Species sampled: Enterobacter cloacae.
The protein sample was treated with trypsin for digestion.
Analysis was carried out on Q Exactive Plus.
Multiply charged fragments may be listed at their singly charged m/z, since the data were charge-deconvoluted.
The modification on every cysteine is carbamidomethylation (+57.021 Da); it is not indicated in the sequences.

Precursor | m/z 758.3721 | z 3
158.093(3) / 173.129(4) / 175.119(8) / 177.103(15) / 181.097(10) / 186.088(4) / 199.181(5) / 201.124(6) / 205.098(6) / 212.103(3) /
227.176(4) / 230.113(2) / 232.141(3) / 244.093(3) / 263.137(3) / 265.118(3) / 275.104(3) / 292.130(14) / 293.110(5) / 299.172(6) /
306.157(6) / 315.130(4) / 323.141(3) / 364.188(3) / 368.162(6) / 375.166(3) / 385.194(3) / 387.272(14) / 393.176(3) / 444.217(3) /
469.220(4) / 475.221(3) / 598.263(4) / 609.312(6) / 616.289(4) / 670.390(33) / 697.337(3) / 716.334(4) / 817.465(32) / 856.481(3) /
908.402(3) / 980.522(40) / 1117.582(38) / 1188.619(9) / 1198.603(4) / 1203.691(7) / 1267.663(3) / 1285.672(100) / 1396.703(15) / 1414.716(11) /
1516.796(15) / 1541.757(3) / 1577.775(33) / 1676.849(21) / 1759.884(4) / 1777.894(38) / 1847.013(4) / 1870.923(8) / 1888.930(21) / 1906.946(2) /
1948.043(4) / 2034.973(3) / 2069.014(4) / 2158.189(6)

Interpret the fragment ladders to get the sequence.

Taking the precursor at m/z 758.3721 with its charge of 3+, we get a neutral mass of 2272.094 Da.

y ions in order from the C-terminus, measured from water plus a proton (19.018):
y1 175.119: +156.101 = R
y3 387.272: +212.153 = perhaps L/I + V (order unknown)
y(n) 670.390: +283.118 = perhaps P + W (order unknown)
y(n) 817.465: +147.075 = F
y(n) 980.522: +163.057 = Y
y(n) 1117.582: +137.060 = H
y(n) 1188.619: +71.037 = A
y(n) 1285.672: +97.053 = P
y(n) 1414.716: +129.044 = E
y(n) 1577.775: +163.059 = Y
y(n) 1676.849: +99.074 = V
y(n) 1777.894: +101.045 = T
y(n) 2069.014: +291.120 = perhaps Q + Y (order unknown)
From: last y ion; to: whole peptide (MH+); difference: 204.09 = perhaps F + G (order unknown)

b ions: N-terminus first, starting mass one proton (1.007):
b2 205.098: +204.091 = perhaps F + G (order unknown)
b3 368.162: +163.064 = Y

Across the two ladders, b 368.162 to the complement of y 1777.894: 128.05 = Q

So far the sequence reads <gap 204.091>YQTVYEPAHYF<gap 283.118><gap 212.153>R, with masses in place of the unread parts.

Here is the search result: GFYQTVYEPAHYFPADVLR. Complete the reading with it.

Gap 204.091 -> GF (204.090)
Gap 283.118 -> PAD (283.117)
Gap 212.153 -> VL (212.152)
Whole peptide: calculated 2272.095 Da, measured 2272.094.

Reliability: 99%
Fragment ions:
175.119  y1
387.272  y3
670.390  y6
817.465  y7
980.522  y8
1117.582  y9
1188.619  y10
1285.672  y11
1414.716  y12
1577.775  y13
1676.849  y14
1777.894  y15
2069.014  y17
205.098  b2
368.162  b3
158.093  y1-NH3
1267.663  y11-H2O
1396.703  y12-H2O
1759.884  y15-H2O
1888.930  y16-NH3
177.103  a2
173.129  internal TV-CO
201.124  internal TV
212.103  internal QT-H2O
230.113  internal QT
263.137  internal VY
292.130  internal YQ
306.157  internal PAH
364.188  internal TVY
375.166  internal YQT-H2O
393.176  internal YQT
469.220  internal PAHY
616.289  internal PAHYF